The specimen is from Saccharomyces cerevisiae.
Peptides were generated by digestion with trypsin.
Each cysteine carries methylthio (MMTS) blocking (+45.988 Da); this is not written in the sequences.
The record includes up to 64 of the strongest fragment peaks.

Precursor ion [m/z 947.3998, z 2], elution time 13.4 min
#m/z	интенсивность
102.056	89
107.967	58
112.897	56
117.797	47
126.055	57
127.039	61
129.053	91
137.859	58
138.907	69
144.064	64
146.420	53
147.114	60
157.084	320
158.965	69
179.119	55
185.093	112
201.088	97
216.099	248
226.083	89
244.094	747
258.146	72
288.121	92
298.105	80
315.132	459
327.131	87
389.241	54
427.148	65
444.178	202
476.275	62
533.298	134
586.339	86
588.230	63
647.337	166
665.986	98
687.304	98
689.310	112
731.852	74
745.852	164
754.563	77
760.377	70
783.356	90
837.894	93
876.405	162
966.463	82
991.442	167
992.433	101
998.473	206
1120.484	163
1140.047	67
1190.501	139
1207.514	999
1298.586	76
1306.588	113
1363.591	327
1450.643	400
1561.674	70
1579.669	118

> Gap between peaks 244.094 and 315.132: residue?
The gap is 71.038, which matches alanine (A), residue mass 71.037.

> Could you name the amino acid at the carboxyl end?
Lysine, symbol K.

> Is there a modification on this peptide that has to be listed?
Nope.

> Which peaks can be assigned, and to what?
102.056,E immonium
147.114,y1
201.088,internal EA
216.099,a2
226.083,b2-H2O
244.094,b2
258.146,y2-H2O
288.121,internal AES
298.105,b3-NH3
315.132,b3
389.241,y3
427.148,b4-NH3
444.178,b4
476.275,y4
533.298,y5
588.230,b6
647.337,y6
687.304,b7
876.405,y8
991.442,y9
1120.484,y10
1190.501,y11-NH3
1207.514,y11
1306.588,y12
1363.591,y13
1450.643,y14
1561.674,y15-H2O
1579.669,y15

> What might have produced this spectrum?
NEAESGVSEDNDNGSLEK - 0.99

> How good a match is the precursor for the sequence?
The calculated m/z equals 947.4009; accordingly, the error equals -1.1 ppm.

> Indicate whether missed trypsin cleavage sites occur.
Missed cleavages: none.

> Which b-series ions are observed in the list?
b2, b3, b4, b6 and b7.

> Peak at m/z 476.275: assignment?
Peak m/z 476.275 -> y4: the last 4 residues (SLEK), charge 1+.